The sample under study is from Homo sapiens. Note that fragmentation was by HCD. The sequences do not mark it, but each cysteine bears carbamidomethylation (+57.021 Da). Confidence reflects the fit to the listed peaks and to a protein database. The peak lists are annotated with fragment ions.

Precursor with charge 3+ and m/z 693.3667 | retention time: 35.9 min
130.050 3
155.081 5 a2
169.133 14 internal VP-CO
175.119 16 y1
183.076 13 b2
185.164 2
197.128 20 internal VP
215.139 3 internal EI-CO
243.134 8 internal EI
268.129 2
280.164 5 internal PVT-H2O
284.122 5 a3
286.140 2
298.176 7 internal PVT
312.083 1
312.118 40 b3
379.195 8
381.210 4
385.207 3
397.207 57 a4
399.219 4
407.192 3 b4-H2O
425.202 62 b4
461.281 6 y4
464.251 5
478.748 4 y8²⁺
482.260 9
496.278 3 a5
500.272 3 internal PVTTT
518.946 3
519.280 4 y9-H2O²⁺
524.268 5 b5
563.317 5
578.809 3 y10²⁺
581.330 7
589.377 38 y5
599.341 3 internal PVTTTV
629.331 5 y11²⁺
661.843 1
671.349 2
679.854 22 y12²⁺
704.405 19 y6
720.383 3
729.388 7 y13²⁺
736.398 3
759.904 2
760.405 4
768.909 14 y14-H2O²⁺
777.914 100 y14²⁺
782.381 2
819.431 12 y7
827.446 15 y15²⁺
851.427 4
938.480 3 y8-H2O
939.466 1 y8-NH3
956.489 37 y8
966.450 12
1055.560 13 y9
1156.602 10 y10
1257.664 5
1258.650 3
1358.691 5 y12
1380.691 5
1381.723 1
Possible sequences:
* (pyro)-QAEIVPVTTTVHDDKGTKR [0.99]
Modifications: cyclisation to pyroglutamate on the N-terminus
Formula: C89H148N26O31
Precursor error: -1.0 ppm
Explained intensity: 84%
Protein: 3-ketoacyl-CoA thiolase, peroxisomal (ACAA1, P09110)
Precursor neutral mass: 2077.078 Da